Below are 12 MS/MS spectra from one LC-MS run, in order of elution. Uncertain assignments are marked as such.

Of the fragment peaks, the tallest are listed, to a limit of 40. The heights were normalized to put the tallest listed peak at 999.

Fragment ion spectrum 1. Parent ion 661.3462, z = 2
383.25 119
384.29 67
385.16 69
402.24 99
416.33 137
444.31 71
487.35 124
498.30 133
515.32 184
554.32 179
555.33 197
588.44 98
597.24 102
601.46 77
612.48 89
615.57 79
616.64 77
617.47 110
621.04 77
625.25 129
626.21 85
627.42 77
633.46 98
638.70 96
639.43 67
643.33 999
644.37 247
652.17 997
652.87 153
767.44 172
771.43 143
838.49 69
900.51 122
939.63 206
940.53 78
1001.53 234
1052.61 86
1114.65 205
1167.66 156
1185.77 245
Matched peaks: 383.25: y3; 498.30: y4; 555.33: y5; 771.43: y7; 900.51: y8; 1001.53: y9; 1114.65: y10; 1185.77: y11; 767.44: b7; 939.63: b9; 1052.61: b10; 1167.66: b11; 652.17: precursor-H2O++; 940.53: b9 iso1
Leading candidate: K[Label:13C(6)15N(2)]ALTETDGDIDK[Label:13C(6)15N(2)] - almost certain
From protein: Elongation factor Ts (tsf, A6QGF7)
Residues: 25-36
Precursor neutral mass: 1320.678 Da
Stretches of unproven order: T6-D7

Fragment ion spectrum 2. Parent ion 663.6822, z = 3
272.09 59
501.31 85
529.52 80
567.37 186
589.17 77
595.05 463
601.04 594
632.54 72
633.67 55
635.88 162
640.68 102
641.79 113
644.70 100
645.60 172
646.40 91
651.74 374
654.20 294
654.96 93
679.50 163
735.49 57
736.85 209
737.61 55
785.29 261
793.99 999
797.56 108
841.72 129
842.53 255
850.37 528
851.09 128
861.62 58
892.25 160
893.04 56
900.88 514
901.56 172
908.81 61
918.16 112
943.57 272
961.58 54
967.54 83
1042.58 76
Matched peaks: 635.88: y10++; 679.50: y11++; 736.85: y12++; 793.99: y13++; 850.37: y14++; 900.88: y15++; 601.04: y15+++; 644.70: y16+++; 797.56: b14++; 861.62: b15++; 918.16: b16++; 272.09: b3-H2O; 908.81: b16-H2O++; 567.37: y9++ or y14+++
Leading candidate: GMTLNDSHIFVR[Label:13C(6)15N(4)]PDQIK[Label:13C(6)15N(2)] - almost certain
From protein: Threonine--tRNA ligase (thrS, A6QHL6)
Residues: 380-396
Precursor neutral mass: 1988.025 Da
Stretches of unproven order: H8-D14

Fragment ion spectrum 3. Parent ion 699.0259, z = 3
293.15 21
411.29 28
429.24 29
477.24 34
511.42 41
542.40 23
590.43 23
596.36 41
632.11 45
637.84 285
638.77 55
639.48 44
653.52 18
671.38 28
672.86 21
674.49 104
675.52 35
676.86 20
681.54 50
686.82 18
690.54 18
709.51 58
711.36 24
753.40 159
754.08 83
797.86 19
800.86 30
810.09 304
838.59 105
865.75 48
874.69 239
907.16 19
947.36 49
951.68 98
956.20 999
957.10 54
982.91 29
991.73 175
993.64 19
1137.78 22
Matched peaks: 511.42: y4; 674.49: y5; 411.29: y6++; 993.64: y8; 753.40: y12++; 810.09: y13++; 874.69: y14++; 991.73: y16++; 477.24: b4; 590.43: b5; 711.36: b12++; 637.84: b11++ or y15+++; 956.20: y15++ or b16++; 675.52: y5 iso1
Leading candidate: LAYEINDFK[Label:13C(6)15N(2)]DGFYNIVR[Label:13C(6)15N(4)] - almost certain
From protein: Small ribosomal subunit protein bS6 (rpsF, A6QE47)
Residues: 48-64
Precursor neutral mass: 2094.056 Da
Stretches of unproven order: A2-Y3, N6-K9, D10-G11, N14-R17

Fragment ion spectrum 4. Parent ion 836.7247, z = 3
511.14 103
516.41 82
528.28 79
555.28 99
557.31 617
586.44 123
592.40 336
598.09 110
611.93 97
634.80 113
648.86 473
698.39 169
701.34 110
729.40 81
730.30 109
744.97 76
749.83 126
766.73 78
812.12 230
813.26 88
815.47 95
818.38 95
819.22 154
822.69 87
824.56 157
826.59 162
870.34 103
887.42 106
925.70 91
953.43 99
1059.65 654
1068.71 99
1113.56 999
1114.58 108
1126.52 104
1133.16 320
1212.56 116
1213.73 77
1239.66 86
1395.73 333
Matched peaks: 586.44: y5; 701.34: y6; 887.42: y7; 1113.56: y9; 557.31: y9++; 1212.56: y10; 744.97: y12++; 1059.65: y17++; 592.40: b8++; 648.86: b9++; 1395.73: b10; 698.39: b10++; 1068.71: b16++; 870.34: y7-NH3; 1133.16: y18++ or b17++; 1114.58: y9 iso1; 1213.73: y10 iso1
Leading candidate: [Carbamidomethyl]-WFNTNYHYIVPEWDNVEPK - more likely than not
Precursor neutral mass: 2507.152 Da

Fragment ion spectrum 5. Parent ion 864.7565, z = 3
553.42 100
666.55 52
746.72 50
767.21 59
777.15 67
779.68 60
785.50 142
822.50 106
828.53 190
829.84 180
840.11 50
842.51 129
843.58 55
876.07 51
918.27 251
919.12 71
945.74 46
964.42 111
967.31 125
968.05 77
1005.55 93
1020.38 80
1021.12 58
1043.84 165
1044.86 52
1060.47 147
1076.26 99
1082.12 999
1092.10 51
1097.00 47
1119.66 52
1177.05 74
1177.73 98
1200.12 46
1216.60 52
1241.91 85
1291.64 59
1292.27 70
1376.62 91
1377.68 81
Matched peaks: 553.42: y5; 666.55: y6; 779.68: y7; 1005.55: y9; 1119.66: y10; 1216.60: y11; 767.21: y14++; 876.07: y16++; 842.51: b8; 1060.47: b10; 1376.62: b13; 964.42: b18++; 785.50: b15-H2O++; 843.58: b8 iso1; 1377.68: b13 iso1
Leading candidate: SMADNPIIFAMANPNPEIIPDDAK[Label:13C(6)15N(2)] - highly likely
From protein: NADP-dependent malic enzyme, malate dehydrogenase (maeB, A0A0H3K8Z1)
Residues: 274-297
Precursor neutral mass: 2591.248 Da
Stretches of unproven order: S1-I8, F9-A10, M11-N13, P16-E17, P20-K24

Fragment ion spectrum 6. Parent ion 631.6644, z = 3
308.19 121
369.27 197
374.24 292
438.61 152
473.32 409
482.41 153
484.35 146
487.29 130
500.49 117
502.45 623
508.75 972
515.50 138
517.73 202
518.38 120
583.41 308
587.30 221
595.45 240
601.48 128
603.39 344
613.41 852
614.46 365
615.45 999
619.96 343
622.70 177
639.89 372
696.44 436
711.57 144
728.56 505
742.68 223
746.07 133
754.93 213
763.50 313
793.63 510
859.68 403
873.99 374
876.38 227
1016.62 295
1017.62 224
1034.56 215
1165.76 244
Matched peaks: 374.24: y3; 502.45: y4; 615.45: y5; 728.56: y6; 859.68: y7; 793.63: y14++; 308.19: b2; 763.50: b6; 876.38: b7; 482.41: b8++; 1034.56: b9; 517.73: b9++; 1165.76: b10; 583.41: b10++; 639.89: b11++; 696.44: b12++; 873.99: b15++; 484.35: y4-H2O; 711.57: y6-NH3; 500.49: y9-H2O++; 473.32: b8-H2O++; 1016.62: b9-H2O
Leading candidate: [Carbamidomethyl]-SYTPQEISAMILQNLK - about even
Precursor neutral mass: 1891.971 Da

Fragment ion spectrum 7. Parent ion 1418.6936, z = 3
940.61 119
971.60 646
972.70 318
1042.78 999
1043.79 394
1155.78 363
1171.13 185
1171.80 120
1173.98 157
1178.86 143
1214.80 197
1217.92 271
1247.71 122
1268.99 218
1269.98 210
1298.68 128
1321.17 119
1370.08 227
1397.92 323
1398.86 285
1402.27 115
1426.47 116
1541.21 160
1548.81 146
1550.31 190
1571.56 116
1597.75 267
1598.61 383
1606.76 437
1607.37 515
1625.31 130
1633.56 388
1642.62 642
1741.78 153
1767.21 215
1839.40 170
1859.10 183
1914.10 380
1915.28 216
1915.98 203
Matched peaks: 971.60: y9; 1042.78: y10; 1155.78: y11; 1268.99: y12; 1397.92: y13; 1171.13: y22++; 1741.78: y32++; 1914.10: b18; 1550.31: b29++; 1606.76: b30++; 1642.62: b31++; 1839.40: b35++; 1633.56: b31-H2O++; 972.70: y9 iso1; 1043.79: y10 iso1; 1269.98: y12 iso1; 1398.86: y13 iso1; 1915.28: b18 iso1
Leading candidate: TTDVTGVVHLPEGTEM[Oxidation]VMPGDN[Deamidated]VEMTVELIAPIAIEDGTR - less likely / TTDVTGVVHLPEGTEMVM[Oxidation]PGDN[Deamidated]VEMTVELIAPIAIEDGTR - less likely / TTDVTGVVHLPEGTEMVMPGDN[Deamidated]VEM[Oxidation]TVELIAPIAIEDGTR - less likely
These differ only in where the modification sits.
Precursor neutral mass: 4253.059 Da

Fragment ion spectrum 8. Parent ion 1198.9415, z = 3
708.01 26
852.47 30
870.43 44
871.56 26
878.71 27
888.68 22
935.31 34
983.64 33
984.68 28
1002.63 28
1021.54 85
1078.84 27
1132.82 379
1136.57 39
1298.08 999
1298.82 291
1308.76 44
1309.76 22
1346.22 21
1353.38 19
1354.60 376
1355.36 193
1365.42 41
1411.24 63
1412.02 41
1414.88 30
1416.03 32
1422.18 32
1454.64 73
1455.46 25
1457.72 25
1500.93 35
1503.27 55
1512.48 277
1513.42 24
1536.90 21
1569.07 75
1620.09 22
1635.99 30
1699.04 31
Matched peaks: 1414.88: y12; 708.01: y12++; 1078.84: y19++; 1298.08: y23++; 1354.60: y24++; 870.43: b9-H2O; 1536.90: b15-H2O; 871.56: b9-H2O iso1; 1416.03: y12 iso1
Leading candidate: ATDATIDSLLPLLDDGDILIDGGNTNYQDTIR[Label:13C(6)15N(4)]R[Label:13C(6)15N(4)] - about even
Precursor neutral mass: 3593.803 Da

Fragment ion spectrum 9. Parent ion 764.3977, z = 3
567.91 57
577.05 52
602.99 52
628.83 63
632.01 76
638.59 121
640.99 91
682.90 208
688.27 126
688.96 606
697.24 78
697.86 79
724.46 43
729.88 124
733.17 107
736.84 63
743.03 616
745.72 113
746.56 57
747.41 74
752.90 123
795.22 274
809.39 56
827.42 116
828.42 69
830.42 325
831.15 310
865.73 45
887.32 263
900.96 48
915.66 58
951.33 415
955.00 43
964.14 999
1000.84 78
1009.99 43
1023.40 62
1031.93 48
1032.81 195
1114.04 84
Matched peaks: 747.41: y6; 915.66: y15++; 964.14: y16++; 1032.81: y17++; 688.96: y17+++
Leading candidate: NIHPTYSLEEFVNSLEK[Label:13C(6)15N(2)]PR[Label:13C(6)15N(4)] - about even
Precursor neutral mass: 2290.171 Da

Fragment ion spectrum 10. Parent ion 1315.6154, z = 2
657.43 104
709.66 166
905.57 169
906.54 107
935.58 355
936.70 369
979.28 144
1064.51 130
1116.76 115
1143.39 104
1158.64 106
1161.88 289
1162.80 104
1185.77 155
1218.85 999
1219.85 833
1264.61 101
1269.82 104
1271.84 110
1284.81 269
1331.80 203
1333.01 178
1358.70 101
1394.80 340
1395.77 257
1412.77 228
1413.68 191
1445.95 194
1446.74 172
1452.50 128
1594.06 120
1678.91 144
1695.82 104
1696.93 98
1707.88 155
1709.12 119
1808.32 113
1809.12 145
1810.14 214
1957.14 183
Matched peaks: 709.66: y5; 935.58: y7; 1064.51: y8; 1161.88: y9; 1218.85: y10; 1331.80: y11; 1445.95: y12; 1707.88: y14; 1809.12: y15; 1412.77: b12; 1695.82: b15; 657.43: b6-H2O; 905.57: b8-H2O; 1394.80: b12-H2O; 1678.91: b15-NH3; 1185.77: b10 or y20++; 906.54: b8-H2O iso1; 1162.80: y9 iso1; 1219.85: y10 iso1; 1413.68: b12 iso1; 1696.93: b15 iso1
Leading candidate: EMEDLGFTDFNLGPEPEFFLFK[Label:13C(6)15N(2)] - highly likely
Precursor neutral mass: 2629.216 Da
Stretches of unproven order: E1-F7, D9-F10, P16-E17, F18-K22

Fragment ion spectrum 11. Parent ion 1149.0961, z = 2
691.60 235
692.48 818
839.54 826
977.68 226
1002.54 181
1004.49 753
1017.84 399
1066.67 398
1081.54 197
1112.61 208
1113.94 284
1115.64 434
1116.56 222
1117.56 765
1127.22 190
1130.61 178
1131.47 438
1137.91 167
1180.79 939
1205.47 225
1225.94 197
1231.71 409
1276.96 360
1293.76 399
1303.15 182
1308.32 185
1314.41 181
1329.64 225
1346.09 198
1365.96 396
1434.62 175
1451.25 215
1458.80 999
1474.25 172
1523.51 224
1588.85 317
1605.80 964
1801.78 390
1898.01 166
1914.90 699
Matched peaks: 692.48: y6; 839.54: y7; 1066.67: y9; 1180.79: y10; 1293.76: y11; 1004.49: b9; 1117.56: b10; 1231.71: b11; 1458.80: b13; 1605.80: b14; 1801.78: b16; 1914.90: b17; 1898.01: b17-NH3
Leading candidate: DALEVFEEAINNIM[Oxidation]PVLEVK[Label:13C(6)15N(2)] - highly likely
From protein: Small ribosomal subunit protein uS7 (rpsG, A6QEJ8)
Residues: 57-76
Precursor neutral mass: 2296.178 Da
Stretches of unproven order: D1-A9, N12-I13, P15-V16, E18-K20

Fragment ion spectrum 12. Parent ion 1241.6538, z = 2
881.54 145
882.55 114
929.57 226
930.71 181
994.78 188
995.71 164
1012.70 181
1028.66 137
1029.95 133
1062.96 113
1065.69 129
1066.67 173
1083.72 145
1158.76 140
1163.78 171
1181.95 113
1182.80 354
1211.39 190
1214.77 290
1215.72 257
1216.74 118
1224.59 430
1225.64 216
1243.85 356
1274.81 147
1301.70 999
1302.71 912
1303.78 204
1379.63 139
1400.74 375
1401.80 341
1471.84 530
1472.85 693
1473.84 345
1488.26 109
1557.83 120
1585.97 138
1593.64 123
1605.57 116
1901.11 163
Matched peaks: 929.57: y8; 1028.66: y9; 1214.77: y11; 1301.70: y12; 1400.74: y13; 1471.84: y14; 881.54: b9-NH3; 1065.69: b11-NH3; 1163.78: b12-H2O; 1215.72: y11 iso1; 1302.71: y12 iso1; 1401.80: y13 iso1
Leading candidate: QGVQGISDLIAVSGEVNLDFADVK[Label:13C(6)15N(2)] - highly likely
Precursor neutral mass: 2481.293 Da
Stretches of unproven order: Q1-I10, G14-E15, N17-K24

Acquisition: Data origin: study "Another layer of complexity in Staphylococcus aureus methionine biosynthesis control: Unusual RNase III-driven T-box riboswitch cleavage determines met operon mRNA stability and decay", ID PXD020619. Sampled organism(s): Staphylococcus aureus subsp. aureus str. Newman. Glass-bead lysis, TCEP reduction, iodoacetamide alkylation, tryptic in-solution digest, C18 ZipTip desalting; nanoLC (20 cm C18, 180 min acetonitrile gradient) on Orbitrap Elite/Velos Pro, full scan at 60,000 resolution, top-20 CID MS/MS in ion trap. Protease: trypsin. Fragmented by CID. The fragment scans are low resolution (about ±0.5 m/z).